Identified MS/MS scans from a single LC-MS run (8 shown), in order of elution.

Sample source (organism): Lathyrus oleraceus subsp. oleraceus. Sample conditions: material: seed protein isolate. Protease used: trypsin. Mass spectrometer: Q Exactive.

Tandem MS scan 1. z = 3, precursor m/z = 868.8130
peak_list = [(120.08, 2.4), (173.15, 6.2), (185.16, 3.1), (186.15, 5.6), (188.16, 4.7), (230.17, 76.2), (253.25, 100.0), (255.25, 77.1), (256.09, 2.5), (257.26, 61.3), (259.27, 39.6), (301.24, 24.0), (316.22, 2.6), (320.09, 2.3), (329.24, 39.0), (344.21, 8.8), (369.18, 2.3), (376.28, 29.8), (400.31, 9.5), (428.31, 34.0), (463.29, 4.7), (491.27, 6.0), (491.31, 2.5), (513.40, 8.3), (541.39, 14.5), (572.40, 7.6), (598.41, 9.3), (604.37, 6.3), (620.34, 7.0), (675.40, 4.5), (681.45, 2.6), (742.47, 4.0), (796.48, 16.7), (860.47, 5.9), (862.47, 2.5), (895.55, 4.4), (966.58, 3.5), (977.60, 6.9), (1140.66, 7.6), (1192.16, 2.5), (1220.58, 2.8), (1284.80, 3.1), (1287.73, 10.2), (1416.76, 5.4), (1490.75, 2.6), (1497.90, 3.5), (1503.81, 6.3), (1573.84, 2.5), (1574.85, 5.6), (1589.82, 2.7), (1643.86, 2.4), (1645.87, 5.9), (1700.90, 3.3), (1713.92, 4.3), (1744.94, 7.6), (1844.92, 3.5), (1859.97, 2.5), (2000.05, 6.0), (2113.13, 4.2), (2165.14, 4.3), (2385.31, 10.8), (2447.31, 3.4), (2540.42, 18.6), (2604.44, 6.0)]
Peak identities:
mz,ion
120.08,imm F
230.17,intact tag
301.24,a1
320.09,int GM[Oxidation]D
329.24,b1
376.28,y1
400.31,a2
428.31,b2
491.31,y2
513.40,a3
541.39,b3
598.41,b4
620.34,y3
681.45,b5-CH4SO
796.48,b6-CH4SO
860.47,b6
895.55,b7-CH4SO
966.58,b8-CH4SO
977.60,y4
1140.66,y5
1287.73,y6
1416.76,y7
1503.81,y8
1574.85,y9
1645.87,y10
1744.94,y11
1859.97,y12
2165.14,b16-CH4SO
Best hit: [TMT6plex]-VVIGM[Oxidation]DVAASEFYK[TMT6plex]EDK[TMT6plex]
Match probability: 99%
PTMs: a TMT 6/10/11-plex tag on the N-terminus, oxidation on M5, a TMT 6/10/11-plex tag on K14 and a TMT 6/10/11-plex tag on K17
Intensity explained: 45%

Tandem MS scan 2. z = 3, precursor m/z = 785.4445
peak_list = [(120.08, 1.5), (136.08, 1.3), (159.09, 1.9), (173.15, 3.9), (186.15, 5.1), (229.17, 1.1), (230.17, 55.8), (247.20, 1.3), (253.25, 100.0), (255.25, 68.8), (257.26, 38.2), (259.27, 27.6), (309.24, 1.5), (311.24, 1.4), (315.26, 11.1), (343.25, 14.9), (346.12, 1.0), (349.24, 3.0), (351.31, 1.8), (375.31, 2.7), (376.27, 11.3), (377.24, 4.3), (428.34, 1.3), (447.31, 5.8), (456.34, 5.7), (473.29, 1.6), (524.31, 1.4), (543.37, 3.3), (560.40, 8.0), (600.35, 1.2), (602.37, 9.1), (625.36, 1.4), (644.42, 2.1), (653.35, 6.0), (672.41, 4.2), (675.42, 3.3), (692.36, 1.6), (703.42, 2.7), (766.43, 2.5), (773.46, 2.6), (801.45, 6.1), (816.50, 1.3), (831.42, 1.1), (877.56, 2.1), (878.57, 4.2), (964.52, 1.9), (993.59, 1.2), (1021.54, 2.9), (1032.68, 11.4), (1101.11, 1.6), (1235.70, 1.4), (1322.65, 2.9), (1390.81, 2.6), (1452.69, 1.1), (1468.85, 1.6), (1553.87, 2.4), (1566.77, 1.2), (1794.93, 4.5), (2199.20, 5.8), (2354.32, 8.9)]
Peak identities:
mz,ion
136.08,imm Y
159.09,imm W
230.17,intact tag
315.26,a1
343.25,b1
346.12,int SEE
376.27,y1
428.34,a2
447.31,y2
456.34,b2
543.37,b3
560.40,y3
644.42,a4
672.41,b4
675.42,y4
773.46,a5
801.45,b5
964.52,b6
1021.54,b7
1032.68,y5
1322.65,b9
1390.81,y8
1553.87,y9
1794.93,b11
2354.32,precursor
Best hit: [TMT6plex]-ILSEEYGWDK[TMT6plex]DLAK[TMT6plex]
Match probability: 99%
PTMs: a TMT 6/10/11-plex tag on the N-terminus, a TMT 6/10/11-plex tag on K10 and a TMT 6/10/11-plex tag on K14
Intensity explained: 36%

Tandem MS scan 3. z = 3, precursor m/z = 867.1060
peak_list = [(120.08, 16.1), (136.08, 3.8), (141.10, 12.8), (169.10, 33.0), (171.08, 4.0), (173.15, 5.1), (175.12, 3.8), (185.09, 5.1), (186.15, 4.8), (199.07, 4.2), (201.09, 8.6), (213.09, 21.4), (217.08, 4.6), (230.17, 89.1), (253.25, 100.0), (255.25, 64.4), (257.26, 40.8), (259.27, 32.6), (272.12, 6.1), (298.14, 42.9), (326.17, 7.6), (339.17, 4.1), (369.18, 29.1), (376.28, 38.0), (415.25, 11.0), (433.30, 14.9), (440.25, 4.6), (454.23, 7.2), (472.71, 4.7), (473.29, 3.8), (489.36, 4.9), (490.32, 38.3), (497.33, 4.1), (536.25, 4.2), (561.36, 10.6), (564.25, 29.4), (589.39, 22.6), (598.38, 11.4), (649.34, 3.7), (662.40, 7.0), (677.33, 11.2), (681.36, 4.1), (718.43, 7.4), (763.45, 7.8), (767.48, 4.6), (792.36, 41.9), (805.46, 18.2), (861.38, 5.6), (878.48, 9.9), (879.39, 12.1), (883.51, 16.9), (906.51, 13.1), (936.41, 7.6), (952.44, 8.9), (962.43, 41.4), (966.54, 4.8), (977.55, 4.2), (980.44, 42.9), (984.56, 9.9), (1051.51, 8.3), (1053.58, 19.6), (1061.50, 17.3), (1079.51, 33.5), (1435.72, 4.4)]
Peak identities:
mz,ion
120.08,imm F
230.17,intact tag
272.12,int AEA
298.14,int PAE
369.18,int PAEA
376.28,y1
415.25,b2
473.29,y2-NH3
490.32,y2
536.25,a3
564.25,b3
589.39,y3
649.34,a4
677.33,b4
718.43,y4
792.36,b5
805.46,y5
861.38,b6-H2O
879.39,b6
906.51,y6
952.44,a7
962.43,b7-H2O
980.44,b7
1051.51,a8
1053.58,y7
1061.50,b8-H2O
1079.51,b8
Best hit: [+229.1629]-ANC[+45.9877]IDSTVPAEAVFTSEVNK[+229.1629]
Match probability: 90%

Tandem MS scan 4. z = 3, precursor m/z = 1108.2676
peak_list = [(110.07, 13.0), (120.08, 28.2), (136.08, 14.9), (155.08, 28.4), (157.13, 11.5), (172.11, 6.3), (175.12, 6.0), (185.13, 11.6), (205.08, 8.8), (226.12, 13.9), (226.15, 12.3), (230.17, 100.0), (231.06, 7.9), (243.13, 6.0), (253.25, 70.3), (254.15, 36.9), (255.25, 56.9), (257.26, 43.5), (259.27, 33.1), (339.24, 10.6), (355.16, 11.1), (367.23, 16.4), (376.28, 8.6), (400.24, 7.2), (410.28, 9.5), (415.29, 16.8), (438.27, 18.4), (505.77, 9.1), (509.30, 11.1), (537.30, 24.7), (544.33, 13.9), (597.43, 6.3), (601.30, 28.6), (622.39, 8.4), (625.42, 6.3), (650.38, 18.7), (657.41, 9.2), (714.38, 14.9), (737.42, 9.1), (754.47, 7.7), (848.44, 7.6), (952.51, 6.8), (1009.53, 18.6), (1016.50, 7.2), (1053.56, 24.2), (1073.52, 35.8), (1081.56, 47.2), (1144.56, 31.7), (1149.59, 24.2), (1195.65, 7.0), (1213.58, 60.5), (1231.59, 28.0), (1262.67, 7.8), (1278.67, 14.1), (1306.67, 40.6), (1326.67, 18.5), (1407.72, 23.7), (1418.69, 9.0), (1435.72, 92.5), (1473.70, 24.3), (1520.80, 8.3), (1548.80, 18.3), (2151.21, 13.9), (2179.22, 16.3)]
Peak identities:
mz,ion
110.07,imm H
205.08,y2
230.17,intact tag
254.15,int PGV
367.23,int LPGV
400.24,b2-CH4SO
438.27,int PGVLA
537.30,b3-CH4SO
544.33,int EGK[TMT6plex]
601.30,b3
625.42,int GK[TMT6plex]PL
650.38,b4-CH4SO
657.41,int LEGK[TMT6plex]
714.38,b4
952.51,b8-CH4SO
1009.53,b9-CH4SO
1016.50,b8
1073.52,b9
1144.56,b10
1213.58,b11-H2O
1231.59,b11
1326.67,b12-H2O
2179.22,b18-CH4SO
Best hit: [TMT6plex]-M[Oxidation]SHISTGGGASLELLEGK[TMT6plex]PLPGVLALDDA
Match probability: 90%
PTMs: a TMT 6/10/11-plex tag on the N-terminus, oxidation on M1 and a TMT 6/10/11-plex tag on K18
Intensity explained: 40%

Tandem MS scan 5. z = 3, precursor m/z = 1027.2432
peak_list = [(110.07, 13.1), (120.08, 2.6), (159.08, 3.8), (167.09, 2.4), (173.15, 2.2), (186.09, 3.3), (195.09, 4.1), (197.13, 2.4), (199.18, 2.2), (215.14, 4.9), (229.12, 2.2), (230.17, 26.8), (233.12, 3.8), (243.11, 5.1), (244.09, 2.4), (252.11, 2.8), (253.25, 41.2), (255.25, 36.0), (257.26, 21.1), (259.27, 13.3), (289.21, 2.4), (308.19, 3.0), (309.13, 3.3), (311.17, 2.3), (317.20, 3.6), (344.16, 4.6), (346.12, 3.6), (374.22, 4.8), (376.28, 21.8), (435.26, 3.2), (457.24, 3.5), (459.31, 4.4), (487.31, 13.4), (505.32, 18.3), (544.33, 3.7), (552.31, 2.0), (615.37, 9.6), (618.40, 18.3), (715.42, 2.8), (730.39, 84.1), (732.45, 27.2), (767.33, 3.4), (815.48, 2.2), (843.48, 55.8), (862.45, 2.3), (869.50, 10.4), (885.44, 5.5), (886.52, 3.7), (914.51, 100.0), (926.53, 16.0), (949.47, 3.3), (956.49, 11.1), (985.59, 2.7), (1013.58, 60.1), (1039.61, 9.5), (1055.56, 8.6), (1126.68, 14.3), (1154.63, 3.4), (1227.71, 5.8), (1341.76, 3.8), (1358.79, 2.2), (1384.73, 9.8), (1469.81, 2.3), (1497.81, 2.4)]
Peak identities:
mz,ion
110.07,imm H
159.08,int TG
167.09,int GH-CO
186.09,int GQ
195.09,int GH
197.13,int LT-H2O
215.14,int LT
229.12,int DL
230.17,intact tag
243.11,int GGQ
244.09,int QD
252.11,int HN
289.21,a1
309.13,int GHN
317.20,b1
344.16,int TGGQ
346.12,int TED
374.22,b2
376.28,y1
435.26,y5^2
459.31,a3
487.31,b3
505.32,y2
615.37,b4
618.40,y3
715.42,y4-NH3
730.39,b5
732.45,y4
815.48,a6
843.48,b6
869.50,y5
886.52,a7
914.51,b7
926.53,y6
985.59,a8
1013.58,b8
1039.61,y7
1154.63,y8
1227.71,b10
1341.76,b12
1384.73,y10
1469.81,b13
1497.81,y11
Best hit: [TMT6plex]-SGLQDLAVLTGGQLITEDLGHNLEK[TMT6plex]
Match probability: 99%
PTMs: a TMT 6/10/11-plex tag on the N-terminus and a TMT 6/10/11-plex tag on K25
Intensity explained: 76%

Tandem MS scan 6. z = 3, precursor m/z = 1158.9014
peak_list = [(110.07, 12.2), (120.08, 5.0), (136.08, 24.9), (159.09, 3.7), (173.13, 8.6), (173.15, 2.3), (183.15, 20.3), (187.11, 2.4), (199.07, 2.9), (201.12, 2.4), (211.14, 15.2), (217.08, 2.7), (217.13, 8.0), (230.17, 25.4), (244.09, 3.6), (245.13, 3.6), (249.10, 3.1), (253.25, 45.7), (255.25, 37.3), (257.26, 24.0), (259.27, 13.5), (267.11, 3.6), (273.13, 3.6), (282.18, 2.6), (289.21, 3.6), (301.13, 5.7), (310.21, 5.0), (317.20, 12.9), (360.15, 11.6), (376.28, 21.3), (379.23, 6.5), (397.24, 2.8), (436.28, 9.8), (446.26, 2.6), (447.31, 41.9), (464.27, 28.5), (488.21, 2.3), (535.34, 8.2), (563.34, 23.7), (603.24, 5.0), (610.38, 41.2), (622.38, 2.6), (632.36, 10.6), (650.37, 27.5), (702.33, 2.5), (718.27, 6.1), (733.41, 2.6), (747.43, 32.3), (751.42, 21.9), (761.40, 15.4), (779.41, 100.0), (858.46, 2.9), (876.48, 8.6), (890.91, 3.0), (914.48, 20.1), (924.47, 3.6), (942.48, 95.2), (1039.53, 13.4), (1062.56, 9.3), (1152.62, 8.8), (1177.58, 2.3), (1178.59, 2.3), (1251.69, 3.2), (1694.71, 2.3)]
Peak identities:
mz,ion
110.07,imm H
120.08,imm F
136.08,imm Y
159.09,imm W
173.13,int SI-CO
183.15,int PI-CO
187.11,int VS
199.07,int SE-H2O
201.12,int SI
211.14,int PI
217.08,int SE
217.13,int PF-CO
230.17,intact tag
244.09,int DQ
245.13,int PF
249.10,int EH-H2O
267.11,int EH
273.13,int HY-CO
289.21,a1
301.13,int HY
310.21,int PIV
317.20,b1
360.15,int DPF
376.28,y1
397.24,int PIVS
436.28,a2
446.26,b2-H2O
447.31,y2
464.27,b2
488.21,int PFDQ
535.34,a3
563.34,b3
603.24,int PFDQD
610.38,y3
622.38,a4
632.36,b4-H2O
650.37,b4
702.33,y9-NH3^2
718.27,int PFDQDD
747.43,y4
751.42,a5
761.40,b5-H2O
779.41,b5
858.46,y5-H2O
876.48,y5
914.48,a6
924.47,b6-H2O
942.48,b6
1039.53,b7
1062.56,y6
1177.58,y7
1178.59,y7+i
1251.69,b9
Best hit: [TMT6plex]-SFVSEYPIVSIEDPFDQDDWEHYAK[TMT6plex]
Match probability: 99%
PTMs: a TMT 6/10/11-plex tag on the N-terminus and a TMT 6/10/11-plex tag on K25
Intensity explained: 84%

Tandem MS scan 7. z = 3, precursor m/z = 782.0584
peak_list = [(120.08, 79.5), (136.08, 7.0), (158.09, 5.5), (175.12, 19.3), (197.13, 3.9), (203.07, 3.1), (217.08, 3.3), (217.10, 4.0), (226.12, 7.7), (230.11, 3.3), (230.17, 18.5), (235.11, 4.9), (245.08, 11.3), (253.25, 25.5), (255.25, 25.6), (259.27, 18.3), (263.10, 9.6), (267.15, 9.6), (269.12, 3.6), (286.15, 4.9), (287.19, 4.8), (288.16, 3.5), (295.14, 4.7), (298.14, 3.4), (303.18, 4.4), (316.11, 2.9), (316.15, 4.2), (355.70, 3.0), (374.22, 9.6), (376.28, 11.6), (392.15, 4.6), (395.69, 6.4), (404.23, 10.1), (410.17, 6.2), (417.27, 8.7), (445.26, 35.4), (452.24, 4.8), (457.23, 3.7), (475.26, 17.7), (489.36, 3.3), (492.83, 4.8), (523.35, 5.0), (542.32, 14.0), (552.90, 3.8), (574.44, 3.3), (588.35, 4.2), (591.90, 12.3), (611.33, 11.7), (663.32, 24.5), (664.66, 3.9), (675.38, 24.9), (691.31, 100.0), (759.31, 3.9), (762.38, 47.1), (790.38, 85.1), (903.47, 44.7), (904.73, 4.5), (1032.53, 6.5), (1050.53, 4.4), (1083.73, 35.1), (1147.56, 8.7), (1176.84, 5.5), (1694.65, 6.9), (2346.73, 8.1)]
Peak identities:
mz,ion
120.08,imm F
158.09,y1-NH3
175.12,y1
203.07,int DS
217.08,int DE-CO
230.11,int TQ
230.17,intact tag
235.11,int FD-CO
245.08,int DE
263.10,int FD
267.15,int FF-CO
286.15,y2-NH3
287.19,b1
295.14,int FF
298.14,int LDS-H2O
303.18,y2
316.15,int LDS
374.22,b2
392.15,int FDE
404.23,y3
410.17,int FFD
417.27,a3
445.26,b3
475.26,y4
542.32,b4
588.35,y5
663.32,a5
675.38,y6
691.31,b5
762.38,a6
790.38,b6
903.47,b7
1032.53,y9
1050.53,b8
1147.56,y10
Best hit: [+229.1629]-GSAPC[+45.9877]VLFFDELDSIATQR
Match probability: 90%

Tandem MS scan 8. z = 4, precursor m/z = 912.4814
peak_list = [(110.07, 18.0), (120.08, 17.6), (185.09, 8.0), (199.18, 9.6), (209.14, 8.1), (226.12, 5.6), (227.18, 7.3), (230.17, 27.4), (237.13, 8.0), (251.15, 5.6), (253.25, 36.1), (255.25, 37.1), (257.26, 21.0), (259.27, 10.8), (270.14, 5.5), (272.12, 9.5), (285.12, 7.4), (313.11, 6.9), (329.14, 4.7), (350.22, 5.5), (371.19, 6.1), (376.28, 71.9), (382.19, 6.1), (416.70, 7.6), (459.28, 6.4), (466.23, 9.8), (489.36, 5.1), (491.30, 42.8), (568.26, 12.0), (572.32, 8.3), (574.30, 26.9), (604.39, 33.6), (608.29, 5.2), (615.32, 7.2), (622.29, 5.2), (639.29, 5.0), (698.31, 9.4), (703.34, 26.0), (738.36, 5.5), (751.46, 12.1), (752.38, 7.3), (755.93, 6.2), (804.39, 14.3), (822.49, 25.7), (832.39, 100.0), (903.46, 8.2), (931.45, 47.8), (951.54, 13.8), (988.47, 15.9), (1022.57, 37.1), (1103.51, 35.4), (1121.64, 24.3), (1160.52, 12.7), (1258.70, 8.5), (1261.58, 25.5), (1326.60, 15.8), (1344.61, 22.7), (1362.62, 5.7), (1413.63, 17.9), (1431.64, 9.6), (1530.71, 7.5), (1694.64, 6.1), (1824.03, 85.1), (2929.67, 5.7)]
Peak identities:
mz,ion
110.07,imm H
120.08,imm F
199.18,int II-CO
209.14,int HV-CO
227.18,int II
230.17,intact tag
237.13,int HV
251.15,int LH
272.12,int VGD
329.14,int VGDG
350.22,int LHV
371.19,int LAGE
376.28,y1
382.19,int MLH
459.28,b2
491.30,y2
574.30,b3
604.39,y3
703.34,b4
751.46,y4
804.39,a5
822.49,y5
832.39,b5
903.46,a6
931.45,b6
951.54,y6
988.47,b7
1022.57,y7
1103.51,b8
1121.64,y8
1160.52,b9
1258.70,y9
1261.58,b10
1344.61,b11-H2O
1362.62,b11
1431.64,b12-H2O
1530.71,b13-H2O
Best hit: [TMT6plex]-TQDEEVGDGTTSVIILAGEMLHVAEAFIDK[TMT6plex]
Match probability: 99%
PTMs: a TMT 6/10/11-plex tag on the N-terminus and a TMT 6/10/11-plex tag on K30
Intensity explained: 68%